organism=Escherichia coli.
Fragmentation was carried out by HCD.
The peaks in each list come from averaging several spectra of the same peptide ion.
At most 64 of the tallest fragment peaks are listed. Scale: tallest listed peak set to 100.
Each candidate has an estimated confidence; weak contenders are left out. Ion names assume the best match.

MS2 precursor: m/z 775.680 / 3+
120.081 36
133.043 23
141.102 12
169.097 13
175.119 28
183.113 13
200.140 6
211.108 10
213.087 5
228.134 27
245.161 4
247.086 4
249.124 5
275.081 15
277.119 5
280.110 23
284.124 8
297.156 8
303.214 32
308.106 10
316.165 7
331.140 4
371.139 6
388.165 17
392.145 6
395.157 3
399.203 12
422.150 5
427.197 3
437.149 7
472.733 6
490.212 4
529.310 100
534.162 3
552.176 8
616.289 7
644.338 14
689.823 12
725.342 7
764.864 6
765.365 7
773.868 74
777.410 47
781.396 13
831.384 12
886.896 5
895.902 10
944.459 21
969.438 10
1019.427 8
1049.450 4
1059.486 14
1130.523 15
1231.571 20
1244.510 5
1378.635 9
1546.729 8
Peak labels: y1 (175.119), y2 (303.214), y4 (529.310), y5 (644.338), y6 (781.396), y7 (944.459), y7²⁺ (472.733), y8 (1059.486), y9 (1130.523), y10 (1231.571), y10²⁺ (616.289), y11 (1378.635), y11²⁺ (689.823), y12²⁺ (725.342), y13 (1546.729), y13²⁺ (773.868), y14²⁺ (831.384), y15²⁺ (895.902), y16²⁺ (969.438), y17²⁺ (1049.450), b2 (228.134), b3 (388.165), y13-H2O²⁺ (764.864), y15-H2O²⁺ (886.896), b2-NH3 (211.108), b3-NH3 (371.139), a2 (200.140), int(PA-CO) (141.102), int(PA) (169.097), int(DP) (213.087), int(NC(+57.02)-CO) (247.086), int(FT) (249.124), int(NC(+57.02)) (275.081), int(FE) (277.119), int(C(+57.02)F-CO) (280.110), int(DPA) (284.124), int(C(+57.02)F) (308.106), int(PAF) (316.165), int(FED) (392.145), int(NC(+57.02)F) (422.150), int(C(+57.02)FE) (437.149), int(C(+57.02)FED) (552.176), imm(F) (120.081), imm(C(cam)) (133.043), y13-H2O²⁺ M+1 (765.365)
Plausible peptides:
* INC(+57.02)FEDPAFTADYHDPEKR (firm)
Mods: carbamidomethylation on C3
Formula: C102H145N27O34S
Theoretical neutral mass: 2324.0168 Da
Bond coverage: 16 of 18
Protein match: 2-methylcitrate dehydratase (prpD, P77243)
Species: Escherichia coli